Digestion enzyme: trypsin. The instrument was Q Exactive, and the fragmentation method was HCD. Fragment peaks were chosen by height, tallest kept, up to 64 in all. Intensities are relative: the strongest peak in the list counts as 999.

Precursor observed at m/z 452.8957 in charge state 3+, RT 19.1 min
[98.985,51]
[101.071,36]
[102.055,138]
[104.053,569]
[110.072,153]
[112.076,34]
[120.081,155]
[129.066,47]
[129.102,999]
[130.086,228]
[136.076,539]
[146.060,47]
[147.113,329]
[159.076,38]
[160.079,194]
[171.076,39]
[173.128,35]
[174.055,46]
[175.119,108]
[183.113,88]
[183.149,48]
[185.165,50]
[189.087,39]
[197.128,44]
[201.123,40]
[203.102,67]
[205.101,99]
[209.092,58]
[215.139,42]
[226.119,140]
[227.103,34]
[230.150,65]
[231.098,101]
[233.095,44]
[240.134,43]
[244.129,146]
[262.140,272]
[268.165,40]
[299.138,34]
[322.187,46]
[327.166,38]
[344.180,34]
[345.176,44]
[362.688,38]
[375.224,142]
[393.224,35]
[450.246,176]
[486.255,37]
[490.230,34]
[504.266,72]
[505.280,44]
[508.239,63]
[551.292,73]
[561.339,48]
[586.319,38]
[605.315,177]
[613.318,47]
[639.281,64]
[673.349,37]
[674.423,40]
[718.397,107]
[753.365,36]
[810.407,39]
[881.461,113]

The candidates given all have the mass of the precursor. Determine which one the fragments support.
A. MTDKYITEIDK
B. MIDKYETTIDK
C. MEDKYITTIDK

It's A: MTDKYITEIDK. Match counts for b and y ions: 11 for A, 4 for B and 4 for C.

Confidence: 0.99
Peak annotations: 129.102 = y1-H2O; 104.053 = Imm-M; 136.076 = Imm-Y; 147.113 = y1; 262.140 = y2; 130.086 = y1-NH3; 605.315 = y5; 244.129 = y2-H2O; 375.224 = y3; 102.055 = Imm-E; 881.461 = y7; 718.397 = y6; 231.098 = int(TE); 205.101 = a2; 504.266 = y4; 203.102 = int(TE-CO); 639.281 = b5; 508.239 = int(TDKY); 613.318 = y10++; 345.176 = int(TDK); 197.128 = int(IT-H2O); 505.280 = y8++; 233.095 = b2; 215.139 = int(IT); 327.166 = int(TDK-H2O); 486.255 = y4-H2O; 344.180 = int(ITE)